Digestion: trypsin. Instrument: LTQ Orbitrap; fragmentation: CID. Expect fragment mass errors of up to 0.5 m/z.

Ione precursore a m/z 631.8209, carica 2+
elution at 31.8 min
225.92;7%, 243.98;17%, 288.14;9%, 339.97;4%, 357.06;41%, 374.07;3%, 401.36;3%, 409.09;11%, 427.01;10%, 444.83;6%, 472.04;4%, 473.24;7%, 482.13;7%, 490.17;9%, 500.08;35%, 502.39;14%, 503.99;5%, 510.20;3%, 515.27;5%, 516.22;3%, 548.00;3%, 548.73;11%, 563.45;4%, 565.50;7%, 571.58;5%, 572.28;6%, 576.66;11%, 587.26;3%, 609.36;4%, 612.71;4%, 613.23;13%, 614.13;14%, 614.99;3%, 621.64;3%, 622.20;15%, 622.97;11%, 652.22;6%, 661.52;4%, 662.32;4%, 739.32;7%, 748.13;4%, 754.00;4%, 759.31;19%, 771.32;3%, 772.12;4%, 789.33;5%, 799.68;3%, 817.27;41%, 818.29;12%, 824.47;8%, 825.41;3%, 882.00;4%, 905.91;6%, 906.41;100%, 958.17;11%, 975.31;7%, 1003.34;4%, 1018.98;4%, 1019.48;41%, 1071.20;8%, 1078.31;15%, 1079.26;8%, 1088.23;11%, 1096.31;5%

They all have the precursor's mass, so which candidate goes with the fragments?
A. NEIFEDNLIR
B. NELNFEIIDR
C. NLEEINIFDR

Answer: A (NEIFEDNLIR).

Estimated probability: 99%
Peak identities: 906.41 = y7 | 357.06 = b3 | 1019.48 = y8 | 759.31 = y6 | 243.98 = b2 | 613.23 = y5-NH3 | 288.14 = y2 | 975.31 = b8 | 225.92 = b2-H2O | 515.27 = y4 | 748.13 = b6 | 510.20 = y8 2+ | 401.36 = y3